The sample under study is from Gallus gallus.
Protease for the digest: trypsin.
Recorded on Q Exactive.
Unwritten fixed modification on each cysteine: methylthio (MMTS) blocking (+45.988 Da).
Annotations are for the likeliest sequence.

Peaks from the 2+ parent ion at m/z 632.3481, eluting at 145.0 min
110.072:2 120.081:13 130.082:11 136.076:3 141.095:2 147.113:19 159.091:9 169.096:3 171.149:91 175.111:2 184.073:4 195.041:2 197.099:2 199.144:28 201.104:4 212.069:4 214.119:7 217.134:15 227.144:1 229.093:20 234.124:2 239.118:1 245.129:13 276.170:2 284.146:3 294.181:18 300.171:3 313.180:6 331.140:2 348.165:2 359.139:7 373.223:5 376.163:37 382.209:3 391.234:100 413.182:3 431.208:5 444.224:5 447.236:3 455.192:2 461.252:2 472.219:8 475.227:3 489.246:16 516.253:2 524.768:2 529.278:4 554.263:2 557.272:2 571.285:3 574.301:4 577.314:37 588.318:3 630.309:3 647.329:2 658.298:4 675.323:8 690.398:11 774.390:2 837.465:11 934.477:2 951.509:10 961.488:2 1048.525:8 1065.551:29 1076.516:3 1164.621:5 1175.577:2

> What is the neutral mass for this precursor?
The expression (m/z − 1.00728) × 2 evaluates to 1262.682 Da.

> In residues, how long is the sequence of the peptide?
A total of 10 residues.

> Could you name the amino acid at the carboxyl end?
Lysine (K).

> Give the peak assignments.
147.113 = y1 +K; 294.181 = y2 +F; 391.234 = y3 +P; 577.314 = y4 +W; 690.398 = y5 +L; 837.465 = y6 +F; 951.509 = y7 +N; 1065.551 = y8 +N; 1164.621 = y9 +V; 199.144 = b2 +VV; 574.301 = b5 +NNF; 276.170 = y2-H2O; 373.223 = y3-H2O; 934.477 = y7-NH3; 1048.525 = y8-NH3; 524.768 = y8-NH3 2+; 557.272 = b5-NH3; 171.149 = a2; 214.119 = internal VN; 217.134 = internal PF-CO; 229.093 = internal NN; 245.129 = internal PF; 300.171 = internal LW; 376.163 = internal NNF; 431.208 = internal WPF; 447.236 = internal FLW; 475.227 = internal VNNF; 489.246 = internal NNFL; 120.081 = imm(F); 159.091 = imm(W)

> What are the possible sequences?
VVNNFLWPFK 0.99

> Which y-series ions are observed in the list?
y1, y2, y3, y4, y5, y6, y7, y8 and y9.